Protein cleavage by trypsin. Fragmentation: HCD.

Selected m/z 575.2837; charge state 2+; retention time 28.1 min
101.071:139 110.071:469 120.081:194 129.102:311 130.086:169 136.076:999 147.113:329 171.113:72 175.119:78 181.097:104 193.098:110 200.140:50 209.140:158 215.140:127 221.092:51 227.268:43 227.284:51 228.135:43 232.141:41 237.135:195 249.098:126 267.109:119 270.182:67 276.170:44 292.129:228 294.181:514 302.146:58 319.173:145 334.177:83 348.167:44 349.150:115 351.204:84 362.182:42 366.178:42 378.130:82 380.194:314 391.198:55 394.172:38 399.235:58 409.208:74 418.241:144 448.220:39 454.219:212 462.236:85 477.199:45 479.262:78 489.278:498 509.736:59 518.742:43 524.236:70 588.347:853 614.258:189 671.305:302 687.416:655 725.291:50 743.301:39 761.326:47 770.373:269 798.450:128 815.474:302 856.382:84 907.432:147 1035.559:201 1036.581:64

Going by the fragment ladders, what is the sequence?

Precursor neutral mass is 1148.553 Da (m/z 575.2837, charge state 2+).

The y series goes from the C-terminus, and its starting value is water plus a proton (19.018):
y1 147.113: +128.095 = K
y2 294.181: +147.068 = F
y3 409.208: +115.027 = D
y4 524.236: +115.028 = D
y5 671.305: +147.069 = F
y6 770.373: +99.068 = V
y7 907.432: +137.059 = H
The last y ion falls 242.13 short of MH+, which corresponds to possibly E + L/I, or K + N (order not shown)

b series, N-terminal end first, starting from the mass of a proton (1.007):
b? 380.194: +379.187 = an unresolved gap
b? 479.262: +99.068 = V
b? 856.382: +377.120 = an unresolved gap
What remains between the final b ion and the whole peptide (MH+, less water)? 275.17 = possibly F + K (order not shown)

Putting the steps together: (242.13 Da)HVFDDFK. This is not a full sequence.

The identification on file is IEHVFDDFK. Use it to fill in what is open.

242.13: IE, 242.127 by calculation
Peptide mass: 1148.550 Da (calculated).

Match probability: 99%
Fragment matches: [(147.113, "y1+ +K"), (294.181, "y2+ +F"), (409.208, "y3+ +D"), (524.236, "y4+ +D"), (671.305, "y5+ +F"), (770.373, "y6+ +V"), (907.432, "y7+ +H"), (454.219, "y7++"), (518.742, "y8++ +E"), (380.194, "b3+ +IEH"), (479.262, "b4+ +V"), (856.382, "b7+ +FDD"), (129.102, "y1-H2O+"), (130.086, "y1-NH3+"), (276.170, "y2-H2O+"), (391.198, "y3-H2O+"), (509.736, "y8-H2O++"), (362.182, "b3-H2O+"), (215.140, "a2+"), (348.167, "internal EHV-H2O"), (366.178, "internal EHV"), (378.130, "internal FDD"), (477.199, "internal VFDD"), (110.071, "imm. H"), (120.081, "imm. F")]
Likely co-fragmented peptide: LGYQVVAVSGR [z=2] - b2+ 171.113, y1+ 175.119, y2+ 232.141, y3+ 319.173, b3+ 334.177, y4+ 418.241, b4+ 462.236, y5+ 489.278, y6+ 588.347, y7+ 687.416, y8+ 815.474, y10+ 1035.559